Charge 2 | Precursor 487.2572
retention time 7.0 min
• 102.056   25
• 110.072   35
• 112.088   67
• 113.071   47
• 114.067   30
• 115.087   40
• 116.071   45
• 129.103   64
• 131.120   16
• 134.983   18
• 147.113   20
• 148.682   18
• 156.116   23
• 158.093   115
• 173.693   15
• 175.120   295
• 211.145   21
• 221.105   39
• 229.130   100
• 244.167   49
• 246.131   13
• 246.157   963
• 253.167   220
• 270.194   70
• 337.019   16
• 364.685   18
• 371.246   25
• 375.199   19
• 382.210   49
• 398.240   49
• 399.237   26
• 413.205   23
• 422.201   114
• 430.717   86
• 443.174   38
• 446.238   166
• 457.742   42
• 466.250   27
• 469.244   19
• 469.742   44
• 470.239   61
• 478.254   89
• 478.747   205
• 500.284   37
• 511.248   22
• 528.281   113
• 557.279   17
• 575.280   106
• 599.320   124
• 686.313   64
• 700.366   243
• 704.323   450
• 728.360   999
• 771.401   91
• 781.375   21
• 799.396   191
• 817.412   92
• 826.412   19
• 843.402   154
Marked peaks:
y(1) +R 175.120
y(2) +A 246.157
y(3) +E 375.199
y(4) +A 446.238
y(5) +E 575.280
y(6) +E 704.323
y(7)++ +R 430.717
b(2) +LR 270.194
b(3) +E 399.237
b(4) +E 528.281
b(5) +A 599.320
b(6) +E 728.360
b(6)++ 364.685
b(7) +A 799.396
y(1)-NH3 158.093
y(2)-NH3 229.130
y(6)-H2O 686.313
y(7)-NH3 843.402
y(7)-NH3++ 422.201
b(2)-NH3 253.167
b(3)-NH3 382.210
b(4)-NH3 511.248
a(3) 371.246
a(4) 500.284
a(6) 700.366
a(7) 771.401
p-H2O++ 478.254
p-NH3++ 478.747
imm E 102.056
imm R-NH3 112.088
Candidate peptides:
* LREEAEAR | secure, 99%
Molecular formula: C39H68N14O15
Theoretical neutral mass: 972.4989 Da
Error: +1.0 ppm
Cleavages seen: 7 of 7
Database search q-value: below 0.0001
Measured neutral mass: 972.500 Da
Residues whose order the peaks leave open: none

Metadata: The sample was prepared from Desulfofundulus sp. TPOSR. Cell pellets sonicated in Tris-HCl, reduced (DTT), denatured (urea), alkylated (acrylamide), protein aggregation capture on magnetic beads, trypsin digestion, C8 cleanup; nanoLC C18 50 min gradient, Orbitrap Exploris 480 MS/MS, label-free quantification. Sample conditions: strain: TPOSR (DSM 110707); genome: GCF_011393055.1; material: cells; treatment: lactate (20 mM) as electron donor; time: mid-exponential phase. Digestion protease: trypsin. Which instrument and fragmentation? Orbitrap Exploris 480 and HCD.